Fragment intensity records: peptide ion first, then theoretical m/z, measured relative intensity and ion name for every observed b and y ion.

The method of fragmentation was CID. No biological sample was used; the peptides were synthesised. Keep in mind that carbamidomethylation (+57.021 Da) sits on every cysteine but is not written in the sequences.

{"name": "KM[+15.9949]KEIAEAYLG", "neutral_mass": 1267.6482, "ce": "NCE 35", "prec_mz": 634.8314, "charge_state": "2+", "peaks": [[189.123, 3, "y2"], [276.138, 5, "b2"], [352.187, 5, "y3"], [359.202, 1, "b6^2"], [404.233, 3, "b3"], [423.224, 4, "y4"], [459.242, 7, "b8^2"], [497.266, 7, "y9^2"], [533.275, 13, "b4"], [540.773, 70, "b9^2"], [552.266, 4, "y5"], [570.784, 2, "y10^2"], [597.315, 100, "b10^2"], [623.304, 4, "y6"], [646.359, 14, "b5"], [717.396, 15, "b6"], [736.388, 2, "y7"], [846.439, 16, "b7"], [917.476, 16, "b8"], [993.525, 5, "y9"], [1080.539, 10, "b9"], [1140.561, 8, "y10"]]}

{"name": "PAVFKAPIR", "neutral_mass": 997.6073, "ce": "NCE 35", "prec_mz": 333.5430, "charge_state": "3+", "peaks": [[169.097, 13, "b2"], [175.119, 4, "y1"], [193.132, 67, "y3^2"], [228.650, 63, "y4^2"], [268.166, 13, "b3"], [272.168, 17, "b5^2"], [288.203, 19, "y2"], [292.698, 7, "y5^2"], [307.687, 69, "b6^2"], [356.213, 2, "b7^2"], [366.232, 8, "y6^2"], [385.256, 100, "y3"], [412.755, 2, "b8^2"], [415.234, 16, "b4"], [415.766, 57, "y7^2"], [451.285, 32, "y8^2"], [456.293, 30, "y4"], [543.329, 21, "b5"], [584.388, 2, "y5"], [614.366, 5, "b6"]]}

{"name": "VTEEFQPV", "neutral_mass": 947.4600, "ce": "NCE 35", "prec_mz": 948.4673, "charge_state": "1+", "peaks": [[343.198, 2, "y3"], [459.209, 6, "b4"], [606.277, 11, "b5"], [734.336, 100, "b6"], [748.351, 1, "y6"], [831.388, 4, "b7"]]}

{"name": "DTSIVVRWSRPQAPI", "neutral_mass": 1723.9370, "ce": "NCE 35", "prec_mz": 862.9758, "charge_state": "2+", "peaks": [[525.303, 3, "y5"], [600.828, 3, "b10^2"], [681.404, 2, "y6"], [711.422, 1, "y12^2"], [713.383, 2, "b12^2"], [748.902, 9, "b13^2"], [754.938, 3, "y13^2"], [768.436, 4, "y7"], [771.436, 3, "b7"], [797.428, 5, "b14^2"], [805.462, 100, "y14^2"], [954.516, 8, "y8"], [957.515, 1, "b8"], [1044.547, 2, "b9"], [1200.648, 3, "b10"]]}

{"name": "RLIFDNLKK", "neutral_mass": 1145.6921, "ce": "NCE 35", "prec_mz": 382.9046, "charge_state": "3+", "peaks": [[147.113, 20, "y1"], [194.650, 10, "y3^2"], [251.671, 100, "y4^2"], [270.192, 83, "b2"], [275.208, 24, "y2"], [309.184, 34, "y5^2"], [323.190, 5, "b5^2"], [388.292, 20, "y3"], [436.753, 2, "b7^2"], [439.261, 5, "y7^2"], [495.803, 15, "y8^2"], [500.801, 12, "b8^2"], [502.335, 66, "y4"], [530.345, 59, "b4"], [617.362, 59, "y5"], [645.372, 80, "b5"], [759.415, 22, "b6"], [764.430, 15, "y6"], [872.499, 20, "b7"]]}

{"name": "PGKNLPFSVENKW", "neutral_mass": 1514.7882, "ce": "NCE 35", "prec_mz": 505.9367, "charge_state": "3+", "peaks": [[199.113, 2, "b4^2"], [205.097, 26, "y1"], [283.176, 9, "b3"], [288.642, 3, "y4^2"], [304.182, 8, "b6^2"], [333.192, 8, "y2"], [338.177, 12, "y5^2"], [377.716, 43, "b7^2"], [381.693, 8, "y6^2"], [397.219, 8, "b4"], [421.232, 17, "b8^2"], [447.235, 27, "y3"], [455.227, 6, "y7^2"], [470.766, 17, "b9^2"], [510.303, 15, "b5"], [535.287, 16, "b10^2"], [560.295, 8, "y9^2"], [576.278, 42, "y4"], [592.309, 23, "b11^2"], [607.356, 8, "b6"], [617.317, 2, "y10^2"], [656.356, 100, "b12^2"], [675.346, 29, "y5"], [681.364, 9, "y11^2"], [709.875, 22, "y12^2"], [754.425, 14, "b7"], [762.378, 53, "y6"], [841.457, 16, "b8"], [909.446, 12, "y7"], [940.525, 2, "b9"], [1006.499, 2, "y8"], [1069.568, 3, "b10"], [1183.611, 1, "b11"]]}